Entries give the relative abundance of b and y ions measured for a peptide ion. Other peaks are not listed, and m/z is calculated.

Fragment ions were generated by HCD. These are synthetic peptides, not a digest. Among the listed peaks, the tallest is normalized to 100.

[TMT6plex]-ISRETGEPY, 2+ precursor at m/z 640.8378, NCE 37
1002.542 = 32 <b7>; 938.421 = 13 <y8>; 873.499 = 8 <b6>; 851.389 = 2 <y7>; 586.387 = 4 <b3>; 550.301 = 16 <b8^2>; 501.775 = 64 <b7^2>; 437.253 = 8 <b6^2>
430.286 = 7 <b2>; 408.742 = 3 <b5^2>; 358.219 = 5 <b4^2>; 343.254 = 13 <b1>; 279.134 = 100 <y2>; 182.081 = 7 <y1>

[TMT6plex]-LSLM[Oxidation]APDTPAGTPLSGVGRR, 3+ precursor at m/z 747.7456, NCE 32
1167.659 = 1 <y12>; 1074.570 = 4 <b8>; 1034.059 = 2 <b19^2>; 999.569 = 1 <y10>; 973.523 = 11 <b7>; 949.991 = 3 <y19^2>; 841.500 = 5 <y8>; 776.416 = 2 <y16^2>
761.443 = 12 <b5>; 740.897 = 7 <y15^2>; 690.406 = 6 <b4>; 634.857 = 100 <y13^2>; 631.363 = 2 <y6>; 584.333 = 15 <y12^2>; 544.331 = 1 <y5>; 543.370 = 6 <b3>
500.288 = 3 <y10^2>; 471.778 = 2 <y9^2>; 430.286 = 5 <b2>; 421.254 = 11 <y8^2>; 343.254 = 8 <b1>; 316.185 = 1 <y6^2>; 272.669 = 1 <y5^2>; 175.119 = 8 <y1>

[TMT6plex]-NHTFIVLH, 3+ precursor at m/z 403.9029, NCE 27
941.541 = 2 <b6>; 842.472 = 3 <b5>; 729.388 = 7 <b4>; 628.382 = 17 <y5>; 582.320 = 6 <b3>; 527.816 = 2 <b7^2>; 481.313 = 12 <y4>; 481.272 = 27 <b2>
471.274 = 10 <b6^2>; 421.740 = 34 <b5^2>; 368.229 = 18 <y3>; 365.198 = 31 <b4^2>; 344.213 = 27 <b1>; 314.694 = 2 <y5^2>; 291.664 = 38 <b3^2>; 269.161 = 36 <y2>
241.140 = 33 <b2^2>; 156.077 = 100 <y1>

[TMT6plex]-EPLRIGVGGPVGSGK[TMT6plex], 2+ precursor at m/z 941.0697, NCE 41
1156.689 = 10 <y11>; 1043.605 = 18 <y10>; 986.583 = 7 <y9>; 887.515 = 31 <y8>; 830.493 = 21 <y7>; 773.472 = 22 <y6>; 761.967 = 48 <y14^2>; 725.451 = 21 <b4>
676.419 = 4 <y5>; 577.351 = 52 <y4>; 569.350 = 20 <b3>; 526.327 = 9 <b8^2>; 520.329 = 26 <y3>; 456.266 = 17 <b2>; 433.297 = 40 <y2>; 376.276 = 47 <y1>
359.213 = 100 <b1>

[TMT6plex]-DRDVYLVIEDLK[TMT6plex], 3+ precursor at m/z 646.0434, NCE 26
1320.798 = 3 <y9>; 1203.693 = 3 <b8>; 1090.609 = 12 <b7>; 1058.666 = 1 <y7>; 991.541 = 7 <b6>; 945.582 = 7 <y6>; 878.457 = 3 <b5>; 846.513 = 31 <y5>
796.466 = 2 <y11^2>; 780.927 = 14 <b11^2>; 733.429 = 59 <y4>; 724.385 = 59 <b10^2>; 666.872 = 58 <b9^2>; 616.325 = 2 <b3>; 604.387 = 57 <y3>; 602.350 = 77 <b8^2>
545.808 = 100 <b7^2>; 496.274 = 37 <b6^2>; 489.360 = 49 <y2>; 473.295 = 2 <y6^2>; 439.732 = 8 <b5^2>; 423.760 = 10 <y5^2>; 376.276 = 44 <y1>; 367.218 = 3 <y4^2>
358.200 = 4 <b4^2>; 345.197 = 3 <b1>; 308.666 = 25 <b3^2>; 245.184 = 2 <y2^2>

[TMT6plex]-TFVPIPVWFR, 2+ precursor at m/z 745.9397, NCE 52
914.525 = 4 <y7>; 787.492 = 9 <b5>; 704.388 = 8 <y5>; 674.407 = 6 <b4>; 607.335 = 2 <y4>; 577.355 = 89 <b3>; 508.267 = 7 <y3>; 478.286 = 96 <b2>
331.218 = 100 <b1>; 322.187 = 11 <y2>; 175.119 = 50 <y1>

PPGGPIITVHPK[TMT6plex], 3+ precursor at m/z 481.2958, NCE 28
969.552 = 2 <b10>; 832.493 = 19 <b9>; 810.503 = 3 <y5>; 733.424 = 6 <b8>; 709.456 = 1 <y4>; 672.914 = 31 <y11^2>; 632.377 = 6 <b7>; 624.387 = 15 <y10^2>
610.387 = 10 <y3>; 595.877 = 5 <y9^2>; 567.366 = 4 <y8^2>; 519.293 = 5 <b6>; 485.279 = 25 <b10^2>; 473.328 = 100 <y2>; 462.297 = 2 <y6^2>; 405.755 = 1 <y5^2>
376.276 = 9 <y1>; 355.232 = 2 <y4^2>; 309.156 = 2 <b4>; 305.697 = 18 <y3^2>; 237.168 = 10 <y2^2>; 195.113 = 1 <b2>

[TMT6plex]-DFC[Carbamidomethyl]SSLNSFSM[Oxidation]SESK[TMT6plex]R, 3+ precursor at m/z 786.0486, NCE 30
1140.519 = 12 <b8>; 1091.513 = 25 <b15^2>; 1053.487 = 25 <b7>; 1006.474 = 25 <y15^2>; 939.444 = 38 <b6>; 835.484 = 25 <y5>; 826.360 = 62 <b5>; 739.328 = 25 <b4>
652.296 = 25 <b3>; 619.409 = 12 <y3>; 492.266 = 25 <b2>; 418.245 = 25 <y5^2>; 374.729 = 25 <y4^2>; 345.197 = 100 <b1>; 310.208 = 62 <y3^2>; 175.119 = 88 <y1>

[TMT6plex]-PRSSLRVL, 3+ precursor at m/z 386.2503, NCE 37
770.472 = 23 <b5>; 674.420 = 93 <y6>; 657.388 = 11 <b4>; 587.388 = 100 <y5>; 570.356 = 18 <b3>; 500.355 = 48 <y4>; 387.271 = 86 <y3>; 337.713 = 9 <y6^2>
285.682 = 16 <b3^2>; 242.166 = 84 <b2^2>; 231.170 = 30 <y2>; 132.102 = 66 <y1>

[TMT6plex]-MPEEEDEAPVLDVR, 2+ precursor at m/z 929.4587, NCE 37
1683.798 = 2 <b13>; 1584.730 = 3 <b12>; 1497.707 = 15 <y13>; 1400.654 = 2 <y12>; 1356.619 = 2 <b10>; 1271.611 = 4 <y11>; 1160.498 = 9 <b8>; 1142.569 = 4 <y10>
1089.461 = 11 <b7>; 1013.526 = 4 <y9>; 960.418 = 12 <b6>; 898.499 = 21 <y8>; 845.391 = 5 <b5>; 769.457 = 13 <y7>; 716.349 = 6 <b4>; 698.420 = 8 <y6>
587.306 = 7 <b3>; 502.298 = 2 <y4>; 389.214 = 3 <y3>; 361.211 = 42 <b1>; 274.187 = 100 <y2>; 175.119 = 24 <y1>